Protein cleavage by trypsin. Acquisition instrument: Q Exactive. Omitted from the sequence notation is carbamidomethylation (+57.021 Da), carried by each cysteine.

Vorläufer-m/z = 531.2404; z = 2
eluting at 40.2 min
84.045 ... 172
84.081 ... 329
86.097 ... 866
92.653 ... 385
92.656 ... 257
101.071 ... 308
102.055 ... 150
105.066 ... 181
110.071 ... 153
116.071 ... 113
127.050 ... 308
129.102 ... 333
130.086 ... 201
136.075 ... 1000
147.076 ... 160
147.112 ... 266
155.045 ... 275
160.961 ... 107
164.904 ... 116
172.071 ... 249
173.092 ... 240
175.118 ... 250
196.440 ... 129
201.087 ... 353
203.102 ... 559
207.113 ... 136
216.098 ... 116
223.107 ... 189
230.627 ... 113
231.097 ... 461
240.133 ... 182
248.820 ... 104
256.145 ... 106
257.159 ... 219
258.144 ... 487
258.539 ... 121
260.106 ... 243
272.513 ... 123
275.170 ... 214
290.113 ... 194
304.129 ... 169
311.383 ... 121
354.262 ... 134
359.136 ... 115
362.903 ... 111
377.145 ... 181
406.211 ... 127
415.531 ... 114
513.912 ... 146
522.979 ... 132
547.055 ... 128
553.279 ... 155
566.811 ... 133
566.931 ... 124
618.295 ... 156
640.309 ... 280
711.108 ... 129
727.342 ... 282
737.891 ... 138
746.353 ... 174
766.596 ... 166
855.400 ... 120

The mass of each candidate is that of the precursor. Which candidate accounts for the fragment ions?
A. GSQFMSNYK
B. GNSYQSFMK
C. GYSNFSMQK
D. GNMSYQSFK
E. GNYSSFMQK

GNYSSFMQK, labeled E.

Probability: 0.99
Peak assignments: 84.045 immonium Q-NH3, 84.081 immonium K-NH3, 101.071 immonium Q, 129.102 y1-H2O, 130.086 y1-NH3, 136.075 immonium Y, 147.112 y1, 155.045 b2-NH3, 172.071 b2, 257.159 y2-H2O, 258.144 y2-NH3, 275.170 y2, 406.211 y3, 553.279 y4, 640.309 y5, 727.342 y6